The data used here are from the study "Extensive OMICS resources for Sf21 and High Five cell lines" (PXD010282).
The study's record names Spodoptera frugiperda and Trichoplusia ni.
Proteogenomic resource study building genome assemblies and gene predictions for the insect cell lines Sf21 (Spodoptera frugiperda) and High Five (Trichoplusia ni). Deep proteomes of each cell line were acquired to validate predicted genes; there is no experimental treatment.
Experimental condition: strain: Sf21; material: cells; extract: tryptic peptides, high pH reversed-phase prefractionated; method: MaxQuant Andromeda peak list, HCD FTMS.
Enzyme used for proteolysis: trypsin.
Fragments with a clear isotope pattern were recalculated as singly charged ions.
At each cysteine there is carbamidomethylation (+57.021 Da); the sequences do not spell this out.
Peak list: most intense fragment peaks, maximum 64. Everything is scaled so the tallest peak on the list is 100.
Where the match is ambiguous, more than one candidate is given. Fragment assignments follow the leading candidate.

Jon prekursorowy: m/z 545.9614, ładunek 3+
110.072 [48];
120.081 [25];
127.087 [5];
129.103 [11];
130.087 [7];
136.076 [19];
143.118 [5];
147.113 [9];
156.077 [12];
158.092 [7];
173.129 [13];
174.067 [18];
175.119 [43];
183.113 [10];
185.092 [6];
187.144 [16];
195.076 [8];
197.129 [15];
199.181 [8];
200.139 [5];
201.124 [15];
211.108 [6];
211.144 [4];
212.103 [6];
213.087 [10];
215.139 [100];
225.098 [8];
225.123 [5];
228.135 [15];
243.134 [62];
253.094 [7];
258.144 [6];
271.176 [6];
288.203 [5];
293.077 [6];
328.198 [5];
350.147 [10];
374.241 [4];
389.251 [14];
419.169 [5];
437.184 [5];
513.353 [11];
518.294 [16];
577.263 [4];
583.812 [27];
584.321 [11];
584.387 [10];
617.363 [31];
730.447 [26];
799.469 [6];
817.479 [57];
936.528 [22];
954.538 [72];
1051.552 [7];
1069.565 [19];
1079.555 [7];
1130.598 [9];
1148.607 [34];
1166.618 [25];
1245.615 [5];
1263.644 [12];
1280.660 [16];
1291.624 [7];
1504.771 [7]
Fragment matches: 110.072 imm. H, 158.092 y1-NH3, 173.129 int. SI-CO, 175.119 y1, 183.113 int. SI-H2O, 185.092 int. PD-CO, 200.139 int. IN-CO, 201.124 int. SI, 212.103 int. NP, 213.087 int. PD, 215.139 a2, 225.098 int. HS, 225.123 b2-H2O, 228.135 int. IN, 243.134 b2, 253.094 int. DH, 271.176 y2-NH3, 288.203 y2, 350.147 int. PDH, 389.251 y3, 518.294 y4, 583.812 y10 2+, 617.363 y5, 730.447 y6, 799.469 y7-H2O, 817.479 y7, 936.528 y8-H2O, 954.538 y8, 1051.552 y9-H2O, 1069.565 y9, 1148.607 y10-H2O, 1166.618 y10, 1263.644 y11-NH3, 1280.660 y11, 1504.771 y13-H2O
Peptide candidates:
1. LEINPDHSIVETLR, very high
Mods: none | Monoisotopic mass: 1634.8628 Da | Mass error: -0.3 ppm | Matched intensity: 74% | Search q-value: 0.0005 | Order not fixed by the main ion series: L1-E2